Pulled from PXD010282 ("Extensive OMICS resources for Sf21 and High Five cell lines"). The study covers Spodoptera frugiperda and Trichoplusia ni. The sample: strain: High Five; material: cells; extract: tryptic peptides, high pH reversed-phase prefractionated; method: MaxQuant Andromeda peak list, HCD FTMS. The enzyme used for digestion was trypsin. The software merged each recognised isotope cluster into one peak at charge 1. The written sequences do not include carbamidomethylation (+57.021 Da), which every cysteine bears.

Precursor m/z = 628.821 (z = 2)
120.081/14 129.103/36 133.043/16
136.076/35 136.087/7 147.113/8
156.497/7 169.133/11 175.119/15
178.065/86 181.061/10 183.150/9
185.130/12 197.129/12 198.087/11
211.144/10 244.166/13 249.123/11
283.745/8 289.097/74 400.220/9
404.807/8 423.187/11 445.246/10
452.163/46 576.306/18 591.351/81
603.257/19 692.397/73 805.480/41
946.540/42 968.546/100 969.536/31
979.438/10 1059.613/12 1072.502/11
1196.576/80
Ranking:
#1 CQYLTPSFLK, 0.99
Chemical formula: C58H89N13O16S
Matched intensity: 54%
Cleavages seen: 5 of 9
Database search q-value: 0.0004
What each peak is: 147.113 is y1, 591.351 is y5, 692.397 is y6, 805.480 is y7, 968.546 is y8, 289.097 is b2, 452.163 is b3, 129.103 is y1-H2O, 979.438 is b8-H2O, 133.043 is a1, 445.246 is int. PSFL, 120.081 is immonium F, 136.076 is immonium Y